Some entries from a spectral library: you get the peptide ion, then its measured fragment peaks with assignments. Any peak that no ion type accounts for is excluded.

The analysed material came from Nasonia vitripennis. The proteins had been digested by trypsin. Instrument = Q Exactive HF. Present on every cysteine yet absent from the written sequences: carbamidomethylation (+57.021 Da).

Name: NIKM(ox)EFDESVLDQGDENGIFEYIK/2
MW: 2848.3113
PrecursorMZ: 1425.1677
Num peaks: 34
200.139 300 a2
228.134 225 b2
423.259 450 y3
632.306 213 b5
699.370 813 y5
779.376 166 b6
830.405 187 b7-CH4SO
869.474 309 y7
894.401 383 b7
983.526 261 y8
1023.440 189 b8
1112.560 507 y9
1209.544 291 b10
1227.590 158 y10
1279.603 187 y22-CH4SO++
1284.610 593 y11
1311.595 229 y22++
1322.626 260 b11
1373.650 355 b12-CH4SO
1393.156 999 precursor-CH4SO++
1395.641 483 y12-NH3
1412.666 774 y12
1416.147 184 precursor-H2O++
1416.643 473 precursor-NH3++
1437.653 446 b12
1527.695 824 y13
1640.777 930 y14
1737.760 158 b15
1739.839 292 y15
1826.883 503 y16
1955.924 463 y17
2070.947 352 y18
2218.030 299 y19
2347.042 156 y20
Match confidence: confident